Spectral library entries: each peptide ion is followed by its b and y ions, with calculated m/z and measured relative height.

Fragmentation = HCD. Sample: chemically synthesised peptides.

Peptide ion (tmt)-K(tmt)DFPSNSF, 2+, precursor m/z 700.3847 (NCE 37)
166.0863	18	y1
253.1183	16	y2
473.7917	21	b4++
517.3077	47	b5++
551.2460	18	y5
574.3292	71	b6++
587.4281	16	b1
617.8452	29	b7++
698.3144	8	y6
702.4550	100	b2
849.5234	32	b3
1033.6083	8	b5
1147.6511	11	b6

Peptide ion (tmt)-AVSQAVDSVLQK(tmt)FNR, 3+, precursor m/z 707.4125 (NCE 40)
145.0846	2	y2++
175.1190	46	y1
289.1619	11	y2
301.2073	94	b1
397.2477	5	y4++
400.2757	63	b2
436.2303	17	y3
461.2770	6	y5++
487.3078	39	b3
517.8190	14	y6++
567.3533	6	y7++
610.8693	93	y8++
615.3663	78	b4
668.3828	9	y9++
686.4034	100	b5
717.9169	5	y10++
753.4355	9	y11++
785.4719	23	b6
793.4882	14	y4
817.4648	5	y12++
843.0035	5	b12++
860.9808	19	y13++
900.4988	59	b7
910.5150	12	y14++
916.5377	2	b13++
921.5468	22	y5
973.5592	20	b14++
987.5308	29	b8
1034.6309	33	y6
1086.5992	10	b9
1133.6992	9	y7
1199.6833	6	b10
1220.7313	26	y8
1327.7419	4	b11
1335.7582	28	y9
1434.8267	13	y10
1505.8638	13	y11
1633.9224	2	y12
1720.9543	4	y13

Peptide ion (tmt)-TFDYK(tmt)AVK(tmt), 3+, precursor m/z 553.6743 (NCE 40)
331.2179	27	b1
376.2757	100	y1
452.3232	8	y4++
475.3441	24	y2
478.2863	10	b2
533.8549	81	y5++
546.3813	36	y3
557.3209	14	b5++
591.3683	11	y6++
592.8394	15	b6++
593.3132	92	b3
642.3737	14	b7++
664.9026	18	y7++
756.3766	9	b4
903.6392	3	y4
1066.7025	1	y5
1113.6345	1	b5
1181.7294	1	y6
1184.6716	1	b6
1283.7400	1	b7

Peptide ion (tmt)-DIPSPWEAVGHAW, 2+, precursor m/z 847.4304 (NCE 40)
205.0972	5	y1
276.1343	6	y2
345.1971	100	b1
385.1850	2	y7++
413.1932	41	y3
458.2812	85	b2
470.2146	12	y4
555.3340	12	b3
569.2831	5	y5
570.2671	1	y10++
640.3202	6	y6
642.3660	90	b4
709.8669	3	b11++
739.4188	2	b5
745.3855	2	b12++
769.3628	1	y7
925.4981	22	b6
1052.4949	2	y9
1054.5406	28	b7
1125.5778	30	b8
1224.6462	12	b9
1281.6677	20	b10

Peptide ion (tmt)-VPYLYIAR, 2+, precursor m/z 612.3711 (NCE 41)
175.1190	63	y1
246.1561	8	y2
329.2386	69	b1
359.2401	6	y3
426.2914	4	b2
522.3035	11	y4
589.3547	29	b3
635.3875	13	y5
702.4388	37	b4
798.4509	10	y6
865.5021	25	b5
895.5036	100	y7
978.5862	2	b6

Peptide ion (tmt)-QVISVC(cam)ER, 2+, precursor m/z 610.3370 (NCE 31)
175.1190	100	y1
304.1616	15	y2
358.2288	99	b1
457.2972	74	b2
464.1922	9	y3
563.2606	11	y4
570.3813	66	b3
650.2927	46	y5
657.4133	61	b4
756.4817	66	b5
763.3767	77	y6
862.4451	100	y7
916.5123	38	b6
1045.5549	69	b7

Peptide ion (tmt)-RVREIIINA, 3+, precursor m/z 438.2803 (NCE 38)
204.0979	10	y2
321.2241	24	b3++
385.7454	43	b4++
442.2874	72	b5++
485.3397	52	b2
498.8294	100	b6++
555.3715	23	b7++
612.3929	16	b8++
770.4835	1	b4
883.5675	3	b5
996.6516	3	b6